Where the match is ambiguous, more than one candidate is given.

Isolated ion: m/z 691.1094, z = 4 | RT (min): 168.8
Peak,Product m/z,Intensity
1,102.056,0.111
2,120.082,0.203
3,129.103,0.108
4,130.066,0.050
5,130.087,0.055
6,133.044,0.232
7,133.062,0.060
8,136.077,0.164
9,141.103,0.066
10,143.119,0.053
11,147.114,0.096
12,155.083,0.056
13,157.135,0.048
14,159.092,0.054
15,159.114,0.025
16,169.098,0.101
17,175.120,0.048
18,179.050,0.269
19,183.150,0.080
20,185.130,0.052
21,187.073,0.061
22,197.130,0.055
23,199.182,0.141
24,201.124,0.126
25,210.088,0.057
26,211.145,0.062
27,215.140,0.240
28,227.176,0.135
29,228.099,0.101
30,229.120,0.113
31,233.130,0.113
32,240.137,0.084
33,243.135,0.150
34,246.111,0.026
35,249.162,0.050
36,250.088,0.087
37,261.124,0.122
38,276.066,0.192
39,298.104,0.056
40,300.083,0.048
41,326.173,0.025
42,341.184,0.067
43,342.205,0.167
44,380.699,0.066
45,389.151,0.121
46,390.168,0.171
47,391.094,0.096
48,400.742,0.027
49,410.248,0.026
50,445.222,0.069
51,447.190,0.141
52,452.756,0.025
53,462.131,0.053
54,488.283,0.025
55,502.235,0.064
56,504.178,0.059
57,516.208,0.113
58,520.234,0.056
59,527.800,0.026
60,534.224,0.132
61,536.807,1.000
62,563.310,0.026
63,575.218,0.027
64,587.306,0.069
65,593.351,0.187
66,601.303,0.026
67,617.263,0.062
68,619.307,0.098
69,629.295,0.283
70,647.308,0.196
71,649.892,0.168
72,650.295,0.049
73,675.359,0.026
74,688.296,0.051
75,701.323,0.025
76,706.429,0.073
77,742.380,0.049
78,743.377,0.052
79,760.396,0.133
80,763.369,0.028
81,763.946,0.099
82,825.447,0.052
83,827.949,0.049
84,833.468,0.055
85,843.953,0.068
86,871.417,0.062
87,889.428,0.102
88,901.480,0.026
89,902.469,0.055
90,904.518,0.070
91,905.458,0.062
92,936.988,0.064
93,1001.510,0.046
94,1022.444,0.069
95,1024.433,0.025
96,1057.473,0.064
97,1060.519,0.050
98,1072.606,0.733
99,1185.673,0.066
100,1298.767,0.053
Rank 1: PYEGSILEADC(cam)DILIPAASEKQLTK
Estimated probability: 0.99
Formula: C121H197N29O42S | Calculated mass: 2760.3892 Da | Precursor mass error: +7.0 ppm | Protein match: Glutamate dehydrogenase 1, mitochondrial (GLUD1, P00367) | Position in protein: 366-390
Fragment assignments:
mz,ion
102.056,Imm-E
129.103,y1-H2O
130.087,y1-NH3
133.044,Imm-C(cam)
136.077,Imm-Y
141.103,internal PA-CO
147.114,y1
169.098,internal PA
183.150,internal IP-CO
187.073,internal EG
197.130,internal LT-H2O
199.182,internal IL-CO
201.124,internal SI
211.145,internal IP
215.140,internal LT
227.176,internal IL
229.120,internal DI
233.130,a2
240.137,internal PAA
243.135,internal LE
261.124,b2
276.066,internal DC(cam)
342.205,internal DIL
389.151,internal C(cam)DI
390.168,b3
391.094,internal DC(cam)D
447.190,b4
452.756,y8++
462.131,internal ADC(cam)D
488.283,y9++
502.235,internal C(cam)DIL
504.178,internal DC(cam)DI
516.208,b5-H2O
527.800,y10-H2O++
534.224,b5
536.807,y10++
593.351,y11++
619.307,a6
629.295,b6-H2O
647.308,b6
649.892,y12++
706.429,y13++
742.380,b7-H2O
760.396,b7
763.946,y14++
833.468,y7
843.953,y15++
871.417,b8-H2O
889.428,b8
901.480,y16++
904.518,y8
936.988,y17++
1001.510,y18++
1057.473,b10-H2O
1072.606,y10
1185.673,y11
1298.767,y12

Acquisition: The biological source of the sample is Homo sapiens. The sample: method: Q Exactive, LC-MS/MS. The enzyme used for digestion was trypsin. Fragmentation: HCD.